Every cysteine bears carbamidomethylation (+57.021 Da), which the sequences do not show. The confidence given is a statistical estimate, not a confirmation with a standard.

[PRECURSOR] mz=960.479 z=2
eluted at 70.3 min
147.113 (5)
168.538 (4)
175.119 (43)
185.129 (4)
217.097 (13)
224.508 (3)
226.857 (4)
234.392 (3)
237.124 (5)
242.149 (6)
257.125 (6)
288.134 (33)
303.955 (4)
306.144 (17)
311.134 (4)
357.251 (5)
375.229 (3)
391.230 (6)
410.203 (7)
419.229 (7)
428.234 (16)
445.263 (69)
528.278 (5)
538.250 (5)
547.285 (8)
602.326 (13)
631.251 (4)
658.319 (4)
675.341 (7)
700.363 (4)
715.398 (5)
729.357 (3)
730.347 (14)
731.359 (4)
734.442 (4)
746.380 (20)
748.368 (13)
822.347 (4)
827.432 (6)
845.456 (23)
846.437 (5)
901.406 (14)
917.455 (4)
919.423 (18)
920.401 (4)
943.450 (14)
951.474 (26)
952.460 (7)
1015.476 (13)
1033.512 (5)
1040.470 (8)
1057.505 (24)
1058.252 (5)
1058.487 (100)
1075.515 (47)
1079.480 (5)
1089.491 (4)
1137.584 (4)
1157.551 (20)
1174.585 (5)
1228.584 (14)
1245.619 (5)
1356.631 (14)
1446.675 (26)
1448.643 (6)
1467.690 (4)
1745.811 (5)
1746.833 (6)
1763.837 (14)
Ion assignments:
175.119  y1
185.129  AL internal
217.097  b2-18
242.149  LQ internal
257.125  QQ internal
288.134  b3-18
306.144  b3
419.229  b4
428.234  y3-17
445.263  y3
538.250  y9^2
547.285  b5
658.319  b6-17
675.341  b6
729.357  b7-17
730.347  y6-18
746.380  b7
748.368  y6
827.432  b8-18
845.456  b8
951.474  p-18^2
1057.505  y9-18
1058.487  y9-17
1075.515  y9
1157.551  y10-17
1174.585  y10
1228.584  y11-17
1245.619  y11
1356.631  y12-17
Peptide: FSALQQAVPTESTDNRR 99%
Calculated monoisotopic mass: 1918.9497 Da | Share of listed intensity explained: 68% | Bonds covered: 9 of 16 | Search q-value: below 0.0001 | Source protein: Eukaryotic translation initiation factor 4 gamma 1 (EIF4G1, Q04637) | Protein positions: 1123-1139 | Neutral mass: 1918.943 Da | Order taken from the database: F1-A3, P9-E11, S12-D14, N15-R16

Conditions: The sample was sourced from Homo sapiens. Tryptic digests of meningeal cells; about 3 µg peptides on an Ultimate 3000 RSLCnano with in-house C18 column and 140 min gradient, coupled to a Q Exactive HF; data-dependent top-16 acquisition, positive mode, HCD. The sample: material: primary meningeal cells; extract: tryptic digest, total proteome. The peptides result from digestion with trypsin. The instrument in this experiment was Q Exactive HF.